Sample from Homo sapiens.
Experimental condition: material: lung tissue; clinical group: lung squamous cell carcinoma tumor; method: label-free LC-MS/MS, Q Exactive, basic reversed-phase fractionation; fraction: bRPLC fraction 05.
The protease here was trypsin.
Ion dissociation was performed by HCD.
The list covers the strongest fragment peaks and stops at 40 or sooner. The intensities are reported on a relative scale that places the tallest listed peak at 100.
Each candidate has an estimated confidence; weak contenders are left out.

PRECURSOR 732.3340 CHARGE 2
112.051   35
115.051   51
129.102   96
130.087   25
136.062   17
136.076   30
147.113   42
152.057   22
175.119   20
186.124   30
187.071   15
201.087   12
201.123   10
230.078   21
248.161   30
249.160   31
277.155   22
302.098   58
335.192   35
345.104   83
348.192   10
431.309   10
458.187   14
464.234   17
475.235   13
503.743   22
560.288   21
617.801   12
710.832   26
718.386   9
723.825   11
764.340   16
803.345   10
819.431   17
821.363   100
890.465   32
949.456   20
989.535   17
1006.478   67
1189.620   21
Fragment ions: y8 821.363, y1-H2O 129.102, b3 345.104, y10 1006.478, b1 115.051, y1 147.113, y3 335.192, y2 248.161, internal-GK 186.124, y1-NH3 130.087, y10^2+ 503.743, b2 230.078, y11^2+ 560.288, y9 949.456, y4 464.234, y7 764.340, b4 458.187, y9^2+ 475.235, y12^2+ 617.801, parent-NH3^2+ 723.825, y8-H2O 803.345
Sequence: (carb)-ADDLGKGGNEESTK
How sure: 99%
Other possibilities: none
Modifications: carbamylation on the N-terminus
Molecular formula: C57H94N18O27
Theoretical neutral mass: 1462.6536 Da
Precursor error: -0.1 ppm
Intensity explained: 64%
Cleavages seen: 11 of 13
Species: Homo sapiens
Order taken from the database: G8-E10